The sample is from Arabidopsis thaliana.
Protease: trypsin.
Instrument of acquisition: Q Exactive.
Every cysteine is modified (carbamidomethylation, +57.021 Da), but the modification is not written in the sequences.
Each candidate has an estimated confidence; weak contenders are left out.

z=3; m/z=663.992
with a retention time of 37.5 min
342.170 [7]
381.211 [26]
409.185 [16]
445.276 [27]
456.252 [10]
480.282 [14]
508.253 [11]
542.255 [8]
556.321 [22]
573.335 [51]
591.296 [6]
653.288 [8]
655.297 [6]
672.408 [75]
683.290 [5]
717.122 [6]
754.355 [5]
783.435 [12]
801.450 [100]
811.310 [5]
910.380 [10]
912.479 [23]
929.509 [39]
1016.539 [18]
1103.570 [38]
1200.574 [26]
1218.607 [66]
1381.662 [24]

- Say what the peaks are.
  m/z 445.276: y4+
m/z 573.335: y5+ +Q
m/z 672.408: y6+ +V
m/z 801.450: y7+ +E
m/z 929.509: y8+ +Q
m/z 1016.539: y9+ +S
m/z 1103.570: y10+ +S
m/z 1218.607: y11+ +D
m/z 1381.662: y12+ +Y
m/z 409.185: b4+
m/z 508.253: b5+ +V
m/z 783.435: y7-H2O+
m/z 912.479: y8-NH3+
m/z 456.252: y8-H2O++
m/z 1200.574: y11-H2O+
m/z 591.296: b6-H2O+
m/z 754.355: b7-H2O+

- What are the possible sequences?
  1. GFGFVTYDSSQEVQNAIK: 99%

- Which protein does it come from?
  RNA-binding protein CP29B, chloroplastic (CP29B, Q9ZUU4), residues 246 to 263; it is shared, with other genes numbering 2.

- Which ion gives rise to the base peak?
  The ion at m/z 801.450 is y7+, corresponding to the last 7 residues (EVQNAIK), charge 1+.

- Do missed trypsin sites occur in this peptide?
  No missed sites.